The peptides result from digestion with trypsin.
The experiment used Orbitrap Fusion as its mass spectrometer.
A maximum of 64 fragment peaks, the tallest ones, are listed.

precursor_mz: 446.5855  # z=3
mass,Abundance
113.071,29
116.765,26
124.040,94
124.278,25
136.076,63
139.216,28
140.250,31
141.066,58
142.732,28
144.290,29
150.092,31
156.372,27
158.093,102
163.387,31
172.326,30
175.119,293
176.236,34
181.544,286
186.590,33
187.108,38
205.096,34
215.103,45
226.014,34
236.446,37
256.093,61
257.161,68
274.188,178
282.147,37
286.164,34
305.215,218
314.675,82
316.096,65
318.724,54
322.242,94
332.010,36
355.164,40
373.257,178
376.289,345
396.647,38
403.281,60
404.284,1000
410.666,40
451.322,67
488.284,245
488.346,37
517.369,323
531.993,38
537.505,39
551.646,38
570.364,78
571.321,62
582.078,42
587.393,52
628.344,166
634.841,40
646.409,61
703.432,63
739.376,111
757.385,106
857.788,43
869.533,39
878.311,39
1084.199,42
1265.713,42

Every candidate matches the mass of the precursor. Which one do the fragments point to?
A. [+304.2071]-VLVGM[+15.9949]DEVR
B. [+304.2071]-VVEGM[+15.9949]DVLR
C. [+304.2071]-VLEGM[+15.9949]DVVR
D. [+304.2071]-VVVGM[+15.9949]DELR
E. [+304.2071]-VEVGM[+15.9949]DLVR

Candidate C, [+304.2071]-VLEGM[+15.9949]DVVR. b and y ions with a match: 4 for A, 2 for B, 8 for C, 2 for D and 3 for E.

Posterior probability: 0.99
Matched peaks: y1-NH3 at 158.093, y1 at 175.119, internal DV-CO at 187.108, internal DV at 215.103, y2-NH3 at 257.161, y2 at 274.188, cleaved tag at 305.215, y3 at 373.257, a1 at 376.289, b1 at 404.284, y4 at 488.284, b2 at 517.369, y5-CH4SO at 571.321, y6-CH4SO at 628.344, b3 at 646.409, b4 at 703.432, y7-CH4SO at 757.385